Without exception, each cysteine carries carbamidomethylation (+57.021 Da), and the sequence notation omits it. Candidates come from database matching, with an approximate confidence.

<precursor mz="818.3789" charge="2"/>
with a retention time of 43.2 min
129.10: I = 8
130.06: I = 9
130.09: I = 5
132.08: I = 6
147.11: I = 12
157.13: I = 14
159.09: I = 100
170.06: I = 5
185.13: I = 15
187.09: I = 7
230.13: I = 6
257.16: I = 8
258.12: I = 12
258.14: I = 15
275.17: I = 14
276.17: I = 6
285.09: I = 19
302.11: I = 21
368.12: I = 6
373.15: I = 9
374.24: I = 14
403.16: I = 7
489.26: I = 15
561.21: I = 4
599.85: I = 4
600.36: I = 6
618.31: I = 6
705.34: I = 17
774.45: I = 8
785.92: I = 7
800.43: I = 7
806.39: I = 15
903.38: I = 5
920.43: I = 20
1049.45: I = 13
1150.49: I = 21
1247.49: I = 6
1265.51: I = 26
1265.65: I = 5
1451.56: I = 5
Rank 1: LAWDTENTSEDVQK, confident
Modified residues: none
Chemical formula: C69H106N18O28
Error: +0.5 ppm
Intensity explained: 65%
Bond coverage: 9 of 13
Source protein: Nuclear protein MDM1 (MDM1, Q8TC05)
Species: Homo sapiens
Residues whose order the peaks leave open: L1-A2, W3-E6
Identified fragments:
129.10  y1-H2O
130.09  y1-NH3
147.11  y1
157.13  a2
159.09  imm(W)
185.13  b2
230.13  internal AW-CO
257.16  y2-H2O
258.12  internal AW
258.14  y2-NH3
275.17  y2
302.11  internal WD
373.15  internal AWD
374.24  y3
403.16  internal WDT
489.26  y4
618.31  y5
705.34  y6
806.39  y7
920.43  y8

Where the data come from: The specimen is from Homo sapiens. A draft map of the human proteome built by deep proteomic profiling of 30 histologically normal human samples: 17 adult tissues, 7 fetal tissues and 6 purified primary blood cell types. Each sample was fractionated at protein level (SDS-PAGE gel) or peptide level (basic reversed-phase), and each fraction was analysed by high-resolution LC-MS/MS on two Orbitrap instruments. Enzymatic digestion was performed using trypsin. The peptide ions were fragmented by HCD.